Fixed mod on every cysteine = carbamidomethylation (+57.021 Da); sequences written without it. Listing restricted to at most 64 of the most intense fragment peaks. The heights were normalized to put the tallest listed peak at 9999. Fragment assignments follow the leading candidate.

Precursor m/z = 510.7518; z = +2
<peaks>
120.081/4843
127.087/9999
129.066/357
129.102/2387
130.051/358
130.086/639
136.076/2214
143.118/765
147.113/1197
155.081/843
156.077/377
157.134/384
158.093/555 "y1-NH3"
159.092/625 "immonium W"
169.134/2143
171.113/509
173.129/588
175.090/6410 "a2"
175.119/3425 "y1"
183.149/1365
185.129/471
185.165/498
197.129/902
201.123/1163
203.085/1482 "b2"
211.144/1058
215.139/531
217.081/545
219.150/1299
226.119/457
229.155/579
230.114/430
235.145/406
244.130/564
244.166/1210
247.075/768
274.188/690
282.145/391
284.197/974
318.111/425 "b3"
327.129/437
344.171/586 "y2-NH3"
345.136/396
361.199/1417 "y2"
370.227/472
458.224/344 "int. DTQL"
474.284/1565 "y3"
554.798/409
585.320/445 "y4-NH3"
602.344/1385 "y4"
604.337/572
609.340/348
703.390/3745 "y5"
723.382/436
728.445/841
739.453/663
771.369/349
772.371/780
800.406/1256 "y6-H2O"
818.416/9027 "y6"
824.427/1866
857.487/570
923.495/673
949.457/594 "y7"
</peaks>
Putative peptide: AMDTQLWR - 0.99
Formula: C44H69N13O13S
Precursor error: +3.1 ppm
Explained intensity: 40%
Bond coverage: 7 of 7
Source protein: DUF4440 domain-containing protein (SEUCBS140593_006745, A0ABP0C8G9)
Position in protein: 44-51

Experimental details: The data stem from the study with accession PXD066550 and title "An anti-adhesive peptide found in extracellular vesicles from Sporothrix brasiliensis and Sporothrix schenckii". Derived from Sporothrix sp. The protease used was trypsin. Instrument: Orbitrap Exploris 480 (fragmentation by HCD).